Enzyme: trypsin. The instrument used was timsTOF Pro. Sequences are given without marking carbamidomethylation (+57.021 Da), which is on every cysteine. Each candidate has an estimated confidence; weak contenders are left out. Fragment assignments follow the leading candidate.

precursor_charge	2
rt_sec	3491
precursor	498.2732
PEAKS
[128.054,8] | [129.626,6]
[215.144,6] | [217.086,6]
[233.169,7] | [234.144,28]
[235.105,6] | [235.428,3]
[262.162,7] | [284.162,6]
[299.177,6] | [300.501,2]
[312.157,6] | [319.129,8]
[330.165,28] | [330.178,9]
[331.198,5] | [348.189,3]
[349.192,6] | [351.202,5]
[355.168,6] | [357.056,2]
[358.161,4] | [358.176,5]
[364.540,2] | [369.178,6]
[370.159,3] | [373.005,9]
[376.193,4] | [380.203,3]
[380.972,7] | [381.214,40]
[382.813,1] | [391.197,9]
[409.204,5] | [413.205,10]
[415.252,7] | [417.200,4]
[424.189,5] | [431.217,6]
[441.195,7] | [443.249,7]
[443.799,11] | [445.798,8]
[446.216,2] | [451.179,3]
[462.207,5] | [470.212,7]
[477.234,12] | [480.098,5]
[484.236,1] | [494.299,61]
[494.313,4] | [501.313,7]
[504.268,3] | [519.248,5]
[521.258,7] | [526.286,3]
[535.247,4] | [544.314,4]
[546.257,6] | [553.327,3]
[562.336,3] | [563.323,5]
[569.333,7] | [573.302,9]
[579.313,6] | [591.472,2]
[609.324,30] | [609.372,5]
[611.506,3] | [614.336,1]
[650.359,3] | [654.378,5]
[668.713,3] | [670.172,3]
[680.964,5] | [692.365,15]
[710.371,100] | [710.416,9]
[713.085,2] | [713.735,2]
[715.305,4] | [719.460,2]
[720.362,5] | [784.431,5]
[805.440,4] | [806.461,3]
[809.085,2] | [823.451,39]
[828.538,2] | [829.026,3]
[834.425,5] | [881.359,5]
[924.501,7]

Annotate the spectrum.
234.144 = y2 +SK, 381.214 = y3 +F, 494.299 = y4 +I, 609.324 = y5 +D, 710.371 = y6 +T, 823.451 = y7 +I, 924.501 = y8 +T, 692.365 = y6-H2O, 805.440 = y7-H2O, 484.236 = b5-H2O, 235.105 = internal FS, 312.157 = internal ITD-H2O, 330.165 = internal ITD, 330.178 = internal IFS-H2O, 348.189 = internal IFS, 443.249 = internal ITDI, 477.234 = internal TDIF

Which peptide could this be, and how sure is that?
ATITDIFSK [high]

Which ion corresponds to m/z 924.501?
m/z 924.501 = y8; the last 8 residues (TITDIFSK), charge 1+.